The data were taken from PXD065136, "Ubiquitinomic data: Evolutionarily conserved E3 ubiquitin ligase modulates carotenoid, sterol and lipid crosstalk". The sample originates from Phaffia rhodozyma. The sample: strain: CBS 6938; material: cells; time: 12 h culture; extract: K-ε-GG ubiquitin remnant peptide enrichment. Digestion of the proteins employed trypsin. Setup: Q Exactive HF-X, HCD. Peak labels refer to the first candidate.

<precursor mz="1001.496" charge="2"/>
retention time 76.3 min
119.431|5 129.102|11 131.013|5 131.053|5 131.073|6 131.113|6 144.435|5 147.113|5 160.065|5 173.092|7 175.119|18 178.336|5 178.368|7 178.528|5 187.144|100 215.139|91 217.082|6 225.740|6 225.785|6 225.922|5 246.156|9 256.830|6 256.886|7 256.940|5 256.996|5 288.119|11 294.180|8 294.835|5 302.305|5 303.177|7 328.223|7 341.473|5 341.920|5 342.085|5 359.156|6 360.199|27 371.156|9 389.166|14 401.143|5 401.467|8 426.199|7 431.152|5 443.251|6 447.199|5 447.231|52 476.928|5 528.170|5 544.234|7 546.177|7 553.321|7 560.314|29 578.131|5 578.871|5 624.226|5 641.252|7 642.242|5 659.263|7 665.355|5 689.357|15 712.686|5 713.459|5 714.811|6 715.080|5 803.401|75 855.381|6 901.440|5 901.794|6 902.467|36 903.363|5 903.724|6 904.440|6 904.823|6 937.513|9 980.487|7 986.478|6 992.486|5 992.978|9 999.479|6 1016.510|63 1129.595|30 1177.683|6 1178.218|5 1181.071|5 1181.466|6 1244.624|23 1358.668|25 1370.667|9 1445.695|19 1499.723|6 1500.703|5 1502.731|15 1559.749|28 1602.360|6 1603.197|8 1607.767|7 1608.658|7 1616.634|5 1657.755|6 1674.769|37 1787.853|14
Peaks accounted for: [(175.119, "y_1"), (187.144, "a_2"), (215.139, "b_2"), (246.156, "y_2"), (303.177, "y_3"), (328.223, "b_3"), (360.199, "y_4"), (443.251, "b_4"), (447.231, "y_5"), (560.314, "y_6"), (689.357, "y_7"), (803.401, "y_8"), (855.381, "b_9-H2O"), (902.467, "y_9"), (986.478, "b_10"), (992.486, "precursor-H2O(2+)"), (992.978, "precursor-NH3(2+)"), (999.479, "y_10-NH3"), (1016.510, "y_10"), (1129.595, "y_11"), (1244.624, "y_12"), (1358.668, "y_13"), (1445.695, "y_14"), (1502.731, "y_15"), (1559.749, "y_16"), (1674.769, "y_17"), (1787.853, "y_18")]
Peptide: TIIDGGSNDLNVNELSGGAR
How sure: 99%
Modifications: none
Calculated mass: 2000.9763 Da
Intensity explained: 63%
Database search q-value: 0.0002
Protein's organism: Phaffia rhodozyma